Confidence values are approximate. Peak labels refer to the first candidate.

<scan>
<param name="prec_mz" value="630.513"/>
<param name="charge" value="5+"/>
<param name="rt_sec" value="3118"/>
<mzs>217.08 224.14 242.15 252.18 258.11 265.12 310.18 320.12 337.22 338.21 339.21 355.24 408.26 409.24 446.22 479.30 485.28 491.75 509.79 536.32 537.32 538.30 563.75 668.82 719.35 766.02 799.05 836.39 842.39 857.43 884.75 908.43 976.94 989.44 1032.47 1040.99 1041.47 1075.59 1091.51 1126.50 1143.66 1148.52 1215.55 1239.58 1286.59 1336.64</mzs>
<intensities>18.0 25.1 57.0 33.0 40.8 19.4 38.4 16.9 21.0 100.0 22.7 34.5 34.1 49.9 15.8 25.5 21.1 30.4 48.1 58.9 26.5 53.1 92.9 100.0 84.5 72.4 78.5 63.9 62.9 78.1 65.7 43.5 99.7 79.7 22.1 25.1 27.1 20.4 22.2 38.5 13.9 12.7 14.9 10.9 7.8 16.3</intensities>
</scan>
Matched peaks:
- 310.18: y2 +YK
- 989.44: y9
- 1126.50: y10 +H
- 563.75: y10++
- 1239.58: y11 +L
- 1336.64: y12 +P
- 668.82: y12++
- 446.22: y12+++
- 719.35: y13++ +T
- 976.94: y18++
- 1040.99: y19++ +K
- 1091.51: y20++ +T
- 1148.52: y21++ +N
- 766.02: y21+++
- 799.05: y22+++ +V
- 884.75: y25+++ +GAE
- 908.43: y26+++ +A
- 242.15: b2 +QL
- 355.24: b3 +L
- 1032.47: y19-NH3++
- 224.14: b2-H2O
- 337.22: b3-H2O
- 338.21: b3-NH3
- 408.26: b4-H2O
- 409.24: b4-NH3
- 479.30: b5-H2O
- 536.32: b6-H2O
- 217.08: int DT
- 258.11: int GAE
Call: QLLAAGAEVNTKGLDDDTPLHDAANNGHYK (0.99)
Formula: C134H210N40O48 | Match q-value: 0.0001 | Protein: Ankyrin repeat domain-containing protein 11 (Ankrd11, E9Q4F7) | Species: Mus musculus | Measured neutral mass: 3147.529 Da | Residues the ladder does not order: Q1-L2, G6-E8, G13-D17, D22-H28, Y29-K30

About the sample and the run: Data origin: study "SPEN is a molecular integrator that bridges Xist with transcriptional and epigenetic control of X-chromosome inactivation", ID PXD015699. The biological material was derived from Mus musculus. Sample conditions: material: nuclear extract; extract: GFP-trap immunoprecipitate. The peptides come from proteins digested with trypsin. Precursors were fragmented using HCD; instrument: Q Exactive HF-X.